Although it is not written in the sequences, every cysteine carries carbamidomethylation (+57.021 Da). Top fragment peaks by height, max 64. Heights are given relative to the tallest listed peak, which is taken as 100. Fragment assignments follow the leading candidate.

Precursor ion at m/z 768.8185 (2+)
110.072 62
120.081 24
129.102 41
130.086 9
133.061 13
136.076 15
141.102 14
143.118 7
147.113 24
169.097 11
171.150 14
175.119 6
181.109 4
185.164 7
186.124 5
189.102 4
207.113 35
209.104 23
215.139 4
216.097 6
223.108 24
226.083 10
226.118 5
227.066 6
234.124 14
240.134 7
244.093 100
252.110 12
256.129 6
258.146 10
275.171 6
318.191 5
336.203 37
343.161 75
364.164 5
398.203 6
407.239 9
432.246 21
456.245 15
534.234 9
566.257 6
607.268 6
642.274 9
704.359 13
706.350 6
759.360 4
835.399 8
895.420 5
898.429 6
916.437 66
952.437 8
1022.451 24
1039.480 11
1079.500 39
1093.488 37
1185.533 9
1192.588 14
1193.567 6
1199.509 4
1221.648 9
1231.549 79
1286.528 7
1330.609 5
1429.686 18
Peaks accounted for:
147.113 y1
566.257 y5
895.420 y8
952.437 y9
1039.480 y10
1199.509 y11
1286.528 y12
129.102 y1-H2O
130.086 y1-NH3
1022.451 y10-NH3
223.108 a2
136.076 Y immonium
Suggested sequence: SYSCSGSEITCSAK (0.90)
Modifications: only the fixed ones | Elemental formula: C60H97N17O26S2 | Bond coverage: 7 of 13 | Species: Mus musculus | Stretches of unproven order: S1-Y2, S7-I9, T10-A13

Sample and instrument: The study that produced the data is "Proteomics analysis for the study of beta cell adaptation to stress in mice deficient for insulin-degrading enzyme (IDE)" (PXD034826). The biological material was derived from Mus musculus. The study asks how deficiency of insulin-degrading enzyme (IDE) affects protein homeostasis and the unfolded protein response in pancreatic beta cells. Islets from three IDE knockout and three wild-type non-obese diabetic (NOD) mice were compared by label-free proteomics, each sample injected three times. Sample conditions: strain: NOD; material: pancreatic islets. Enzymatic digestion was performed using trypsin. Instrument of acquisition: timsTOF. Fragment peaks have been charge-reduced to 1+ wherever their charge could be determined.